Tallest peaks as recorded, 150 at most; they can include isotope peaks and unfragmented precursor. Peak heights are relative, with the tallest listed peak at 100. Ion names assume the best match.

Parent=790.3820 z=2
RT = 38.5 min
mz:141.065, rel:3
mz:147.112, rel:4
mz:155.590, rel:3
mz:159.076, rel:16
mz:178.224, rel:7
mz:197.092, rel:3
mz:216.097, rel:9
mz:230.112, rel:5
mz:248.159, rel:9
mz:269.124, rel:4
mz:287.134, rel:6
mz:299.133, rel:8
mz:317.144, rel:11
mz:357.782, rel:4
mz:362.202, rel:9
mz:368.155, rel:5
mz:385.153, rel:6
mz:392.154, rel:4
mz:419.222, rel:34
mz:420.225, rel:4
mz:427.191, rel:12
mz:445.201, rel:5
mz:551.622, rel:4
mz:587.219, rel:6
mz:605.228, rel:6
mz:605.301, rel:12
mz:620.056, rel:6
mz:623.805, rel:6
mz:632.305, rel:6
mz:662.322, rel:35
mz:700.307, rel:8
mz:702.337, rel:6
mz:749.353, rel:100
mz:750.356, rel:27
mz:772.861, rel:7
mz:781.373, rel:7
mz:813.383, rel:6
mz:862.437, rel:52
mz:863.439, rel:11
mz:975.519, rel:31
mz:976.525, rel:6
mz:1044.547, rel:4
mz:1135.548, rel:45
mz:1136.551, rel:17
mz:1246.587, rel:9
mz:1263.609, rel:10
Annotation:
ion	m/z
y1 +K	147.112
y2 +T	248.159
y3 +N	362.202
y4 +G	419.222
y5 +W	605.301
y6 +G	662.322
y7 +S	749.353
y8 +I	862.437
y9 +L	975.519
y10 +C[+57.0215]	1135.548
y11 +Q	1263.609
y11²⁺	632.305
b2 +SA	159.076
b3 +G	216.097
b4 +T	317.144
b5 +Q	445.201
b6 +C[+57.0215]	605.228
y11-NH3	1246.587
y13-H2O²⁺	702.337
b2-H2O	141.065
b4-H2O	299.133
b5-H2O	427.191
b6-H2O	587.219
b7-H2O	700.307
b8-H2O	813.383
precursor-H2O²⁺	781.373
internal TQ	230.112
internal GTQ-H2O	269.124
internal GTQ	287.134
y4 iso1	420.225
y7 iso1	750.356
y8 iso1	863.439
y9 iso1	976.525
y10 iso1	1136.551
Top hit: SAGTQC[+57.0215]LISGWGNTK
Confidence: 99%
Molecular formula: C66H106N20O23S; Backbone bonds with an ion: 13 of 14; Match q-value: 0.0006; Protein match: Serine protease 1 (PRSS1, P00760); Termini: one end was not made by the enzyme; Residues the ladder does not order: S1-A2

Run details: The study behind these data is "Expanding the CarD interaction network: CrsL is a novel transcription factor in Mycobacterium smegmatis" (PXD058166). Source organism: Mycolicibacterium smegmatis. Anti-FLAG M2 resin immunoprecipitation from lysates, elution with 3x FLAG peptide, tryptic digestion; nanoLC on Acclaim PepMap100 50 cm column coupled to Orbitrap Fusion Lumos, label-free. Sample details: material: cells; genotype: ApeB-FLAG; treatment: anhydrotetracycline induction; dose: 10 ng/mL anhydrotetracycline; time: stationary phase (24 h); medium: Middlebrook 7H9 with 0.2% glycerol and 0.05% Tween 80; extract: anti-FLAG immunoprecipitation eluate. Protease: trypsin. Note that the data were acquired on Orbitrap Fusion Lumos with HCD fragmentation.